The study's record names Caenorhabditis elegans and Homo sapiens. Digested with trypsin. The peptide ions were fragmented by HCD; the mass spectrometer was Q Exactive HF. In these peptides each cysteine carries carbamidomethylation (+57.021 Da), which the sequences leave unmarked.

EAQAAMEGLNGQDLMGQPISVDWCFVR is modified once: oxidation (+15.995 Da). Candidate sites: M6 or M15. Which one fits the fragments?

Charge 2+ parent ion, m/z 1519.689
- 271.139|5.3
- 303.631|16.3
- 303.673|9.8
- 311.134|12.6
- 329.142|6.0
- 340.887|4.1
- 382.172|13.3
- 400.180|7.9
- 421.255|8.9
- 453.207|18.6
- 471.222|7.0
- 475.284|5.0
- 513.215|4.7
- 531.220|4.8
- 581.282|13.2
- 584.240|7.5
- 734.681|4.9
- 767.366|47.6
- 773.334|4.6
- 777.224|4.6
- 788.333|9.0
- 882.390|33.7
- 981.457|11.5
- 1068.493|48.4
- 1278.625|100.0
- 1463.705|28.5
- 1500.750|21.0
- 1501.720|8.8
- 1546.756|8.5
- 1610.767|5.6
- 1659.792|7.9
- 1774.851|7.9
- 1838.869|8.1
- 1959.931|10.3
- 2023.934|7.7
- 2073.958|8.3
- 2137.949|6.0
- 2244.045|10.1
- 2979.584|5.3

Modification at M15 explains b8 at 788.333, y15 at 1838.869 and y17 at 2023.934; modification at M6 does not. Site assignment: M15 (EAQAAMEGLNGQDLM(+15.99)GQPISVDWCFVR).

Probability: 99%
Peaks accounted for: 421.255 (y3), 581.282 (y4), 767.366 (y5), 882.390 (y6), 981.457 (y7), 1068.493 (y8), 1278.625 (y10), 1463.705 (y12), 1610.767 (y13), 1838.869 (y15), 2023.934 (y17), 2137.949 (y18), 329.142 (b3), 400.180 (b4), 471.222 (b5), 788.333 (b8), 1774.851 (y15-CH4SO), 1959.931 (y17-CH4SO), 311.134 (b3-H2O), 382.172 (b4-H2O), 453.207 (b5-H2O), 584.240 (b6-H2O), 271.139 (internal AQA)